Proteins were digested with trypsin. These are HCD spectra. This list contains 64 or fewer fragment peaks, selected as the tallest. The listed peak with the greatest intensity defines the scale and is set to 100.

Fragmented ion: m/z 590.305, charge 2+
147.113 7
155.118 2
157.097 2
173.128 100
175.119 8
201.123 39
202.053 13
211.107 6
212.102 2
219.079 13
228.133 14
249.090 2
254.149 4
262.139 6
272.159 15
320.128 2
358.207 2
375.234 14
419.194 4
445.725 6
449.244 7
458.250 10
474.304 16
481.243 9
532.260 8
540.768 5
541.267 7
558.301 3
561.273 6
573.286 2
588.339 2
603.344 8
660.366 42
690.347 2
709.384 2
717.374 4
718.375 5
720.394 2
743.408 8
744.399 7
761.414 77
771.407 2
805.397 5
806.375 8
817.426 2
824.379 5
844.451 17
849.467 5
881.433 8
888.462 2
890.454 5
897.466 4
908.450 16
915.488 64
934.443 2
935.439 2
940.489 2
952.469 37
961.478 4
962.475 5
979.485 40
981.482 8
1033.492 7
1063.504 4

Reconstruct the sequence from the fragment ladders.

In neutral form, the 2+ precursor at m/z 590.305 has a mass of 1178.595 Da.

In the y series, reading runs from the C-terminus and begins at water plus a proton (19.018):
y1 175.119: +156.101 = R
y3 375.234: +200.115 = tentatively L/I + S, or T + V, order unknown
y4 474.304: +99.070 = V
y5 603.344: +129.040 = E
y6 660.366: +57.022 = G
y7 761.414: +101.048 = T
y8 908.450: +147.036 = M(+15.99)
y9 979.485: +71.035 = A
The last y ion falls 200.12 short of MH+, which corresponds to tentatively L/I + S, or T + V, order unknown

Series: b; read from: N-terminus; start: a proton (1.007):
b2 201.123: +200.116 = tentatively L/I + S, or T + V, order unknown
b3 272.159: +71.036 = A
b4 419.194: +147.035 = M(+15.99)

Combined: [gap 200.116]AM(ox)TGEV[gap 200.115]R. These steps give only the mass of each gap.

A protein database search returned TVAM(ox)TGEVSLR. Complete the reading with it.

200.116 Da is TV, whose residues add up to 200.116.
200.115 Da is SL, whose residues add up to 200.116.
The whole peptide comes to 1178.597 Da, against 1178.595 measured.

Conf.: 99%
Assignments:
m/z 175.12: y(1)
m/z 375.23: y(3)
m/z 474.30: y(4)
m/z 603.34: y(5)
m/z 660.37: y(6)
m/z 761.41: y(7)
m/z 908.45: y(8)
m/z 979.49: y(9)
m/z 201.12: b(2)
m/z 272.16: b(3)
m/z 419.19: b(4)
m/z 358.21: y(3)-NH3
m/z 743.41: y(7)-H2O
m/z 844.45: y(8)-CH4SO
m/z 445.73: y(8)-H2O^2
m/z 915.49: y(9)-CH4SO
m/z 961.48: y(9)-H2O
m/z 481.24: y(9)-H2O^2
m/z 254.15: b(3)-H2O
m/z 173.13: a(2)
m/z 558.30: parent-CH4SO^2
m/z 219.08: internal AM(ox)
m/z 249.09: internal M(ox)T
m/z 320.13: internal AM(ox)T
m/z 962.48: y(9)-H2O M+1